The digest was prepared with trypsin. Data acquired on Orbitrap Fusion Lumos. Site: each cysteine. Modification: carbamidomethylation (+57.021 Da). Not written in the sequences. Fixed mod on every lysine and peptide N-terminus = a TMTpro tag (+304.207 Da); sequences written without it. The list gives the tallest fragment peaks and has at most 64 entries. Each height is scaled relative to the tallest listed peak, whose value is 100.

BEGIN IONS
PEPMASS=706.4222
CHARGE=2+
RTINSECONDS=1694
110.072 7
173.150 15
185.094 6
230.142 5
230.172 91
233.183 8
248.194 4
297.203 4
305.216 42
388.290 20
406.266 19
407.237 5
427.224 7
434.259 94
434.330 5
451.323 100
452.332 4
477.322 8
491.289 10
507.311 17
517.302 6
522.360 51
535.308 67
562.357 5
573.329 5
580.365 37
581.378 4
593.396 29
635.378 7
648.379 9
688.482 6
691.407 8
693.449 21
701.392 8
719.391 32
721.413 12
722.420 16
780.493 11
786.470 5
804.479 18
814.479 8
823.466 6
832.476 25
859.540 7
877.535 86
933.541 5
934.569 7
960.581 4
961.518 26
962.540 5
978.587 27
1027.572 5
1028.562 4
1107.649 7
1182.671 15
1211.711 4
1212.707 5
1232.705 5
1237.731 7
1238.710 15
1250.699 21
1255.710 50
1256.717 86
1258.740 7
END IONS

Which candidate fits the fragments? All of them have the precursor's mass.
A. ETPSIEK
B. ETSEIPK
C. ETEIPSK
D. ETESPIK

ETPSIEK (A).

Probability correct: 99%
What each peak is: 451.323 y1 +K, 580.365 y2 +E, 693.449 y3 +I, 877.535 y5 +PS, 978.587 y6 +T, 434.259 b1 +E, 535.308 b2 +T, 719.391 b4 +PS, 832.476 b5 +I, 961.518 b6 +E, 562.357 y2-H2O, 960.581 y6-H2O, 517.302 b2-H2O, 406.266 a1, 507.311 a2, 804.479 a5, 185.094 int. PS, 427.224 int. PSIE, 305.216 intact tag